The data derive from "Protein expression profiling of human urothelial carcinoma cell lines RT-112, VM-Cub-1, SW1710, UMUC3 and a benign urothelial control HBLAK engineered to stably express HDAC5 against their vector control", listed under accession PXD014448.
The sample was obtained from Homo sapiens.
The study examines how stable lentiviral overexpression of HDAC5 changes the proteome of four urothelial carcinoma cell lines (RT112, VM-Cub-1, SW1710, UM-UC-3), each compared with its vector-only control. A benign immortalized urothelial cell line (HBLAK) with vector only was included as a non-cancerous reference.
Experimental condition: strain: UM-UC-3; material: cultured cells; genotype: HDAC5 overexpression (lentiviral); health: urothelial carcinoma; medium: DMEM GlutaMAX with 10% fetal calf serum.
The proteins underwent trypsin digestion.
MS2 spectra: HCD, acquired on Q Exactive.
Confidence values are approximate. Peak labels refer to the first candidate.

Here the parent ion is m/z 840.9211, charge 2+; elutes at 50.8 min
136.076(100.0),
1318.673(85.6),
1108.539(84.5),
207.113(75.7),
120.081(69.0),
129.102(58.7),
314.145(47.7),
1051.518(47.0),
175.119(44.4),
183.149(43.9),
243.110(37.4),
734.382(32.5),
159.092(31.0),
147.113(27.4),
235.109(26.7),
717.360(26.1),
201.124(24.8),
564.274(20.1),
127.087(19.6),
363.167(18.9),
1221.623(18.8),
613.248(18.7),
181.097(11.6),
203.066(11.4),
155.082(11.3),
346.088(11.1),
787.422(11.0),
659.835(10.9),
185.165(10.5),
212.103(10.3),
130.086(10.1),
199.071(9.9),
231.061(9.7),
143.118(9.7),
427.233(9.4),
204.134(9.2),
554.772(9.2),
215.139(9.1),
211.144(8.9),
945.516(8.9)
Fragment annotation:
y1	175.119
y5	564.274
y7	734.382
y10	1051.518
y11	1108.539
y11 2+	554.772
y12	1221.623
y13	1318.673
y13 2+	659.835
b2	235.109
b3	363.167
y7-NH3	717.360
a2	207.113
int. GP-CO	127.087
int. GP	155.082
int. PL-CO	183.149
int. IS	201.124
int. PL	211.144
int. GPG	212.103
imm(F)	120.081
imm(Y)	136.076
Assignment: SFQPLGPGYGISQSSR
Conf.: very strong
PTMs: none
Elemental formula: C74H113N21O24
Theoretical neutral mass: 1679.8267 Da
Mass error: +0.5 ppm
Explained intensity: 69%
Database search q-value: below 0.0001
Protein: Isoform 3 of CLIP-associating protein 2 (CLASP2, O75122-3)
Location: 779-794
Taxon: Homo sapiens
Stretches of unproven order: S1-F2, P7-Y9, G10-I11, S12-S15